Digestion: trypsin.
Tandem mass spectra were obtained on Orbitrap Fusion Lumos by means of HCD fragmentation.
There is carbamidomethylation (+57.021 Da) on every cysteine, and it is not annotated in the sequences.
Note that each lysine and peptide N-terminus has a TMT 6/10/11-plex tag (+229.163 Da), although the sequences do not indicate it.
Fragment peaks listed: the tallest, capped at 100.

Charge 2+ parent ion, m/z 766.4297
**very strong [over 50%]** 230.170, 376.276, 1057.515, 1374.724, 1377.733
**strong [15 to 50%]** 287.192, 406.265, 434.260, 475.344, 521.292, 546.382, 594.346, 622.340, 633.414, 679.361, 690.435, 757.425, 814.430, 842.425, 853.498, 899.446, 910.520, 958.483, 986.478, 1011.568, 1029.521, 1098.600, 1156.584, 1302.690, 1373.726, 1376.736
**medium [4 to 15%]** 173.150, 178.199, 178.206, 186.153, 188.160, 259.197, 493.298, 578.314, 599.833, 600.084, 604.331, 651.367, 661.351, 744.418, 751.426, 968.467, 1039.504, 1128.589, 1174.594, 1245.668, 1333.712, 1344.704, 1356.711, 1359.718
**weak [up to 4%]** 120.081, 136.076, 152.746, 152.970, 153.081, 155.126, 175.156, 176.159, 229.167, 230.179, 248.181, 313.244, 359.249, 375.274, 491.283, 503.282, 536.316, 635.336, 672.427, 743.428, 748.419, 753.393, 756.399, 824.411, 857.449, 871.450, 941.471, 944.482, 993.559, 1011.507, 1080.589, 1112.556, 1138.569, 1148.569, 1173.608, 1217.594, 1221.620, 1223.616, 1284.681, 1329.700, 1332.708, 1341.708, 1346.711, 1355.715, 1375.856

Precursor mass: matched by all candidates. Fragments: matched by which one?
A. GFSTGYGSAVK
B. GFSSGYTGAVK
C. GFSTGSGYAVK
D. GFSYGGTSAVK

GFSTGYGSAVK, option A. Ion matches (b and y): 20 for A, 12 for B, 16 for C and 14 for D.

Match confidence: almost certain, 99%
Fragment matches:
120.081,imm F
136.076,imm Y
230.170,cleaved tag
259.197,a1
287.192,b1
359.249,y1-NH3
376.276,y1
406.265,a2
434.260,b2
475.344,y2
493.298,a3
503.282,b3-H2O
521.292,b3
546.382,y3
594.346,a4
604.331,b4-H2O
622.340,b4
633.414,y4
651.367,a5
661.351,b5-H2O
672.427,y5-H2O
679.361,b5
690.435,y5
757.425,precursor-H2O 2+
814.430,a6
824.411,b6-H2O
842.425,b6
853.498,y6
871.450,a7
899.446,b7
910.520,y7
958.483,a8
968.467,b8-H2O
986.478,b8
993.559,y8-H2O
1011.568,y8
1029.521,a9
1039.504,b9-H2O
1057.515,b9
1080.589,y9-H2O
1098.600,y9
1128.589,a10
1138.569,b10-H2O
1156.584,b10
1245.668,y10